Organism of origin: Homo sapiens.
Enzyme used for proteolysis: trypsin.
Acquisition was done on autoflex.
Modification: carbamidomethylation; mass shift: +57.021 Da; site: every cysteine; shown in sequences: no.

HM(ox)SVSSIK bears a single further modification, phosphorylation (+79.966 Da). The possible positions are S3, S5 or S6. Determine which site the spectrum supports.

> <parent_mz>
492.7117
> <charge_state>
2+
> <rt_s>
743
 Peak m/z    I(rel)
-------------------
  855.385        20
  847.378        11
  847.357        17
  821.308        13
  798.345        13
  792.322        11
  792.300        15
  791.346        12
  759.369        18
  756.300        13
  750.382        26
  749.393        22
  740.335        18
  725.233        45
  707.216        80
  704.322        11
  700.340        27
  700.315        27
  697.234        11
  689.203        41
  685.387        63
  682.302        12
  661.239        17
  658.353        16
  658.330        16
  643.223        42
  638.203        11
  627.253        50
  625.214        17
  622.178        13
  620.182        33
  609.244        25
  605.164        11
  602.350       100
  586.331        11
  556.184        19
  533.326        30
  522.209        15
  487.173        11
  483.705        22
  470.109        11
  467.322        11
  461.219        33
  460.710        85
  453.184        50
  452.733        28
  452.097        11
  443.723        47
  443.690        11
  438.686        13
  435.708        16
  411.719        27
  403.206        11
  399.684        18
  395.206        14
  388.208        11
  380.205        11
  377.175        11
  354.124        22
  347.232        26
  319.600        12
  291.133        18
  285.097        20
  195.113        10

Site assignment: S3 (HM(ox)S(ph)VSSIK). The fragment evidence, b3 at 452.097 and y5 at 533.326, agrees with S3 but not with S5. Evidence: b5²⁺ at 319.600, y3 at 347.232 and y5 at 533.326. Fits S3. Does not fit S6.

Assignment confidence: 98%
Fragment assignments: b2 = 285.097, b5²⁺ = 319.600, y3 = 347.232, b3-H3PO4 = 354.124, precursor-H3PO4²⁺ = 443.723, b3 = 452.097, b4-H3PO4 = 453.184, precursor-CH4SO²⁺ = 460.710, precursor-H2O²⁺ = 483.705, y5 = 533.326, y6-H3PO4 = 602.350, b5-H2O = 620.182, b6-H3PO4 = 627.253, b5 = 638.203, y6-H2O = 682.302, a6 = 697.234, y6 = 700.340, b6-H2O = 707.216, b6 = 725.233, b7-H3PO4 = 740.335, y7-H3PO4 = 749.393, y7 = 847.357